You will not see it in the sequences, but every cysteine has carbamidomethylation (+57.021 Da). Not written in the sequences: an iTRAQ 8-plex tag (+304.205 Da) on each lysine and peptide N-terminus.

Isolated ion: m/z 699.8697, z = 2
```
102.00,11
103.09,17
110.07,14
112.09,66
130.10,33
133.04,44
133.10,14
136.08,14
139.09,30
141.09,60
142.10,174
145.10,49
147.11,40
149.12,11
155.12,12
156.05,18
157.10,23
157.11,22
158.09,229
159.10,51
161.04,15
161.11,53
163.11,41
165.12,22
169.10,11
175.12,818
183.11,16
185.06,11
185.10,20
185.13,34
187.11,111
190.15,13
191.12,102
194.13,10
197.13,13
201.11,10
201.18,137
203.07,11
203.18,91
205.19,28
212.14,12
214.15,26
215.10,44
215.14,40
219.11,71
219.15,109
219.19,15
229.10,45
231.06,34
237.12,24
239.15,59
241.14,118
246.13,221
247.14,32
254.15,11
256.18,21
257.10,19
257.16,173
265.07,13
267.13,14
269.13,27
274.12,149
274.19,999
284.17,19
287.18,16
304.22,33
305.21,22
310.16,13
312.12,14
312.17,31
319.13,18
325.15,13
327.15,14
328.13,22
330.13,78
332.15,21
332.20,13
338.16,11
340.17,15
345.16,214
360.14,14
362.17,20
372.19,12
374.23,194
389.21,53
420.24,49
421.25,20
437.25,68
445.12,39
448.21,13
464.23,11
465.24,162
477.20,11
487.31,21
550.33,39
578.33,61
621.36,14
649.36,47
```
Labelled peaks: 175.12: y_1; 274.19: y_2; 389.21: y_3; 465.24: b_1; 578.33: b_2; 649.36: b_3; 157.11: y_1-H2O; 158.09: y_1-NH3; 256.18: y_2-H2O; 257.16: y_2-NH3; 372.19: y_3-NH3; 437.25: a_1; 550.33: a_2; 621.36: a_3; 185.13: int(LA); 187.11: int(VD-CO); 191.12: int(AF-CO); 203.07: int(DD-CO); 215.10: int(VD); 219.11: int(AF); 219.15: int(FV-CO); 231.06: int(DD); 247.14: int(FV); 330.13: int(VDD); 332.20: int(LAF); 362.17: int(FVD); 477.20: int(FVDD); 112.09: immonium R-NH3; 133.04: immonium C(cam); 305.21: whole tag
Peptide: CLAFVDDVR 0.99
Modified residues: only the fixed ones
Elemental formula: C54[13C]7H99N16[15N]O18S
Precursor mass error: -2.2 ppm
Explained intensity: 57%
Backbone bonds with an ion: 6 of 8
From protein: KAT8 regulatory NSL complex subunit 2 (Kansl2, Q6AY70)
Precursor neutral mass: 1397.725 Da

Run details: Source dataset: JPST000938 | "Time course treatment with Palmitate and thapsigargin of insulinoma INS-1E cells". This one is from Rattus rattus. Cleaved with trypsin. MS2 spectra: HCD, acquired on LTQ Orbitrap Velos.